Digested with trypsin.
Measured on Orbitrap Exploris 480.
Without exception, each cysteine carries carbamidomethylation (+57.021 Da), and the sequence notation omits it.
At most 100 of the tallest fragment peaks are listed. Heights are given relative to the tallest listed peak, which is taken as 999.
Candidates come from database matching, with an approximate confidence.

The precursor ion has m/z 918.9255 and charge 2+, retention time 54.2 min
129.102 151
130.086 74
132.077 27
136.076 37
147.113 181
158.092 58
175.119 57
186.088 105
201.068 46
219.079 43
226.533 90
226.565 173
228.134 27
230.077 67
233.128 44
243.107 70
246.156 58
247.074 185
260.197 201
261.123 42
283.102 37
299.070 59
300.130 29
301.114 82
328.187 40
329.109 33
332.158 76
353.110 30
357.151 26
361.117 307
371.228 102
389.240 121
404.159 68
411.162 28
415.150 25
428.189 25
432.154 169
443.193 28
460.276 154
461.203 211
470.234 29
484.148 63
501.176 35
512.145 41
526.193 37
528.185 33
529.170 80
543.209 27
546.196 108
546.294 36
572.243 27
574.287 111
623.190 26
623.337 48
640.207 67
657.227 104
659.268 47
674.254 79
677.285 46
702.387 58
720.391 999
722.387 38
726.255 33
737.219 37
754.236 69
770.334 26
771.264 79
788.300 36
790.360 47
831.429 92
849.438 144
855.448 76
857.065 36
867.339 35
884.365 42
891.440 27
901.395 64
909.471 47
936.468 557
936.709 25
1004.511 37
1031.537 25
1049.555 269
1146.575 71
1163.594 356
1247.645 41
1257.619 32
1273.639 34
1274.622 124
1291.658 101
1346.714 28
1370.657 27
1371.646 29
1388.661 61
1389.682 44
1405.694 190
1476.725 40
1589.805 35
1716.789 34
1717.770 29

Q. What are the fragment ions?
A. 147.113 -> y1+ +K, 260.197 -> y2+ +L, 389.240 -> y3+ +E, 460.276 -> y4+ +A, 623.337 -> y5+ +Y, 720.391 -> y6+ +P, 849.438 -> y7+ +E, 936.468 -> y8+ +S, 1049.555 -> y9+ +L, 1163.594 -> y10+ +N, 1291.658 -> y11+ +Q, 1405.694 -> y12+ +N, 1476.725 -> y13+ +A, 247.074 -> b2+ +MD, 361.117 -> b3+ +N, 432.154 -> b4+ +A, 546.196 -> b5+ +N, 674.254 -> b6+ +Q, 788.300 -> b7+ +N, 129.102 -> y1-H2O+, 130.086 -> y1-NH3+, 371.228 -> y3-H2O+, 702.387 -> y6-H2O+, 831.429 -> y7-H2O+, 1031.537 -> y9-H2O+, 1146.575 -> y10-NH3+, 1273.639 -> y11-H2O+, 1274.622 -> y11-NH3+, 1388.661 -> y12-NH3+, 528.185 -> b5-H2O+, 529.170 -> b5-NH3+, 657.227 -> b6-NH3+, 771.264 -> b7-NH3+, 884.365 -> b8-NH3+, 219.079 -> a2+, 404.159 -> a4+, 158.092 -> internal-NA-CO, 186.088 -> internal-NA, 228.134 -> internal-NL, 230.077 -> internal-DN, 233.128 -> internal-PY-CO, 243.107 -> internal-NQ, 261.123 -> internal-PY, 300.130 -> internal-NAN, 301.114 -> internal-DNA, 332.158 -> internal-PYA, 357.151 -> internal-NQN, 428.189 -> internal-NANQ, 461.203 -> internal-EPYA, 470.234 -> internal-NQNL, 574.287 -> internal-PYAEL, 136.076 -> immonium Y

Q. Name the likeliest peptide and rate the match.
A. MDNANQNLSEPYAELK
Chance of being right: 0.99

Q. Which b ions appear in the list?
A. b2, b3, b4, b5, b6 and b7.

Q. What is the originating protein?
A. Sugar phosphatase of HAD superfamily (Ferpe_0294, H9UA92), residues 1 to 16.

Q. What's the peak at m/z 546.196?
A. The peak at m/z 546.196 is assigned to b5+, which represents the first 5 residues (MDNAN), charge 1+.

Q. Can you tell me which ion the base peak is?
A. For m/z 720.391, the assignment is y6+: the last 6 residues (PYAELK), charge 1+.